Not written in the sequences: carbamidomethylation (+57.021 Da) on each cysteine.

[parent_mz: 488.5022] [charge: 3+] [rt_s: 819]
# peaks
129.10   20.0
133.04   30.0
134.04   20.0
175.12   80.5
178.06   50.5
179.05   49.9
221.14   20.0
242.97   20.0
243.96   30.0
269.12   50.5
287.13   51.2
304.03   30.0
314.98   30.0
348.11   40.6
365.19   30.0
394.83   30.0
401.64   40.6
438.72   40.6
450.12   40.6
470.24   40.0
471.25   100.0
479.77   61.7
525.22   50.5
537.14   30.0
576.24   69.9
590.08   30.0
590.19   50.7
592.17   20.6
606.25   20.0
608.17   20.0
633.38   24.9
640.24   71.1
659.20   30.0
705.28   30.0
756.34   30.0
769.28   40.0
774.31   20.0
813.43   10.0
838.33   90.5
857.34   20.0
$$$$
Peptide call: CCESASEDCM[Oxidation]AK
Match probability: 99%
Modified residues: oxidation on M10; Elemental formula: C52H86N16O25S4; Error: +1.0 ppm; Matched intensity: 19%; Taxon: Homo sapiens; Neutral mass: 1462.485 Da
Annotation: 129.10 -> y1-H2O | 365.19 -> y3 | 450.12 -> b3 | 525.22 -> y4 | 537.14 -> b4 | 608.17 -> b5 | 640.24 -> y5 | 769.28 -> y6

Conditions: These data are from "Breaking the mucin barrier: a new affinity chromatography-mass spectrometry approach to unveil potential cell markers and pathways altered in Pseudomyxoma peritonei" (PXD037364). Organisms in this study: Homo sapiens and Trypanosoma cruzi cruzi. Protease for the digest: trypsin. The spectra were recorded on TripleTOF 6600.